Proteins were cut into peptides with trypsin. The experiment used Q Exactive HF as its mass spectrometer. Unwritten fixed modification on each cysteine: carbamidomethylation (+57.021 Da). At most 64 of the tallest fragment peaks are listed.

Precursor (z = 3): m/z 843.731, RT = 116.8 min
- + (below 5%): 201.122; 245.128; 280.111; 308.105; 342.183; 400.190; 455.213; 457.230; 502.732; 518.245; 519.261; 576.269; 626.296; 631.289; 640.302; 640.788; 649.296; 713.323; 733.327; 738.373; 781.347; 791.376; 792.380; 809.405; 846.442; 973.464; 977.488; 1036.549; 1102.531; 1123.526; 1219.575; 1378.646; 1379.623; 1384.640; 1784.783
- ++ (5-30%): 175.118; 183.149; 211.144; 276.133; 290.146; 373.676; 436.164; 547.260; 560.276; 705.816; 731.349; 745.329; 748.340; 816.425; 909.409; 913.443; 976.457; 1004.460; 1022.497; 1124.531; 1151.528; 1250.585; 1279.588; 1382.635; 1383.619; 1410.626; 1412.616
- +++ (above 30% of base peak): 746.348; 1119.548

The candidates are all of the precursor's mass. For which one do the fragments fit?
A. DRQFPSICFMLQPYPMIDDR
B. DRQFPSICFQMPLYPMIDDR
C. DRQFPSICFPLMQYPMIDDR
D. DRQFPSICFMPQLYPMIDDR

B: DRQFPSICFQMPLYPMIDDR. Matched b and y ions: 15 for A, 23 for B, 15 for C and 17 for D.

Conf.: 99%
Peak annotations:
1119.548: y9
746.348: y6
909.409: y7
1004.460: b8
1410.626: b11
290.146: y2
1279.588: b10
175.118: y1
211.144: internal PL
1382.635: a11
1250.585: y10
547.260: b4
183.149: internal PL-CO
1151.528: b9
560.276: y9(2+)
1022.497: y8
436.164: internal CFQ
276.133: internal QF
705.816: b11(2+)
373.676: y6(2+)
1124.531: a9 M+1
731.349: b6
745.329: b12-H2O(2+)
626.296: b5-H2O
1123.526: a9
308.105: internal CF
280.111: internal CF-CO
455.213: y7(2+)
400.190: b3
342.183: internal MPL
576.269: b9(2+)
649.296: y5
1378.646: y11
502.732: b8(2+)
640.302: b10(2+)
1102.531: y9-NH3
733.327: internal PSICFQ
201.122: internal SI
631.289: y5-H2O
245.128: internal FP